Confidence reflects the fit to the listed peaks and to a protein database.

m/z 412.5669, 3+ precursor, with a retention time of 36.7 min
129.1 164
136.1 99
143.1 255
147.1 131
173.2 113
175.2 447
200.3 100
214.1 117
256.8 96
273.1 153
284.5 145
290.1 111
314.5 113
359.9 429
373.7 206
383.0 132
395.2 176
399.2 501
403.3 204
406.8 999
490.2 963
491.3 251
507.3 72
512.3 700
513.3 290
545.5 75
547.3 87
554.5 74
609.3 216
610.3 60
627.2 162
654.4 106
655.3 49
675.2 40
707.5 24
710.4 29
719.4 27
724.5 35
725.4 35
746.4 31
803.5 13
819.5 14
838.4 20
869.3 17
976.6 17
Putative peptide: (+42.01)-SIRLPHSIDR
Conf.: 99%
Mass error: +0.5 ppm
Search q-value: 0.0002
Protein: Rho guanine nucleotide exchange factor 11 (Arhgef11, Q68FM7)
Protein positions: 2-11
Organism: Mus musculus
Observed mass: 1234.679 Da
Stretches of unproven order: S1-R3
Labelled peaks:
129.1 164 unknown
136.1 99 unknown
143.1 255 unknown
147.1 131 unknown
173.2 113 unknown
175.2 447 y1
200.3 100 b3++
214.1 117 unknown
256.8 96 b4++
273.1 153 y2-NH3
284.5 145 unknown
290.1 111 y2
314.5 113 y5++
359.9 429 unknown
373.7 206 b6++
383.0 132 unknown
395.2 176 unknown
399.2 501 b3
403.3 204 y3
406.8 999 prec-H2O+++
490.2 963 y4
491.3 251 y4 isotope
507.3 72 unknown
512.3 700 b4
513.3 290 b4 isotope
545.5 75 unknown
547.3 87 unknown
554.5 74 unknown
609.3 216 b5
610.3 60 unknown
627.2 162 y5
654.4 106 unknown
655.3 49 unknown
675.2 40 unknown
707.5 24 unknown
710.4 29 unknown
719.4 27 unknown
724.5 35 y6
725.4 35 unknown
746.4 31 b6
803.5 13 unknown
819.5 14 unknown
838.4 20 unknown
869.3 17 unknown
976.6 17 unknown

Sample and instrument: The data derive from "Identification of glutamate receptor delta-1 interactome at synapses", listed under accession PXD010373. The sample analysed here came from Mus musculus. Proteins were digested with trypsin. These are HCD spectra acquired on Orbitrap Fusion Lumos. Fragment tolerance: 0.5 m/z.